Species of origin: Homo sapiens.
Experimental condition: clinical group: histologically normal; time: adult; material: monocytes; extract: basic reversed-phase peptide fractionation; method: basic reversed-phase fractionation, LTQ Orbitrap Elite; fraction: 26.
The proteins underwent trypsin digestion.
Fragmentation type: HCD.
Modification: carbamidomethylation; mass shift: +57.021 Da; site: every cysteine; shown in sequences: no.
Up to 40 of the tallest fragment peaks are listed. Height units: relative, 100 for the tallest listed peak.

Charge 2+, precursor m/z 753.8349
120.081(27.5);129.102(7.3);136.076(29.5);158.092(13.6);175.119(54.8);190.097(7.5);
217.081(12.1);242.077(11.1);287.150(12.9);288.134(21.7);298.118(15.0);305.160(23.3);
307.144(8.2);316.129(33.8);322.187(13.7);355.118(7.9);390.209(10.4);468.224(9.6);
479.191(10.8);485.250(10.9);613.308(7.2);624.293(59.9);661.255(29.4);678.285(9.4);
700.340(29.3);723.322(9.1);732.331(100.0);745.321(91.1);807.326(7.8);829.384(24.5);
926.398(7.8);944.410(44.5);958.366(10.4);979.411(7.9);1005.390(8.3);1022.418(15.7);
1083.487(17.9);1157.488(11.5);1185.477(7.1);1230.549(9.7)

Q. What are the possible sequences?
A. [Carbamyl]-SEFRDESQYFR, very strong, 99%

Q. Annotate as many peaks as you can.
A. y1 = 175.119; y2 = 322.187; y3 = 485.250; y4 = 613.308; y5 = 700.340; y6 = 829.384; y7 = 944.410; y9++ = 624.293; b5 = 678.285; b6 = 807.326; b8 = 1022.418; b9 = 1185.477; y1-NH3 = 158.092; y2-NH3 = 305.160; y3-NH3 = 468.224; y7-H2O = 926.398; y8-NH3 = 1083.487; y9-NH3 = 1230.549; b2-H2O = 242.077; b5-NH3 = 661.255; b8-NH3 = 1005.390; a9 = 1157.488; parent-NH3++ = 745.321; int(ES) = 217.081; immonium F = 120.081; immonium Y = 136.076

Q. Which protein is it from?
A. Phosphatidylinositol 3,4,5-trisphosphate-dependent Rac exchanger 1 protein (PREX1, Q8TCU6), residues 584 to 594.

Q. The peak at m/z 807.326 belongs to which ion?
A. That's b6 at m/z 807.326, in other words the first 6 residues (SEFRDE), charge 1+.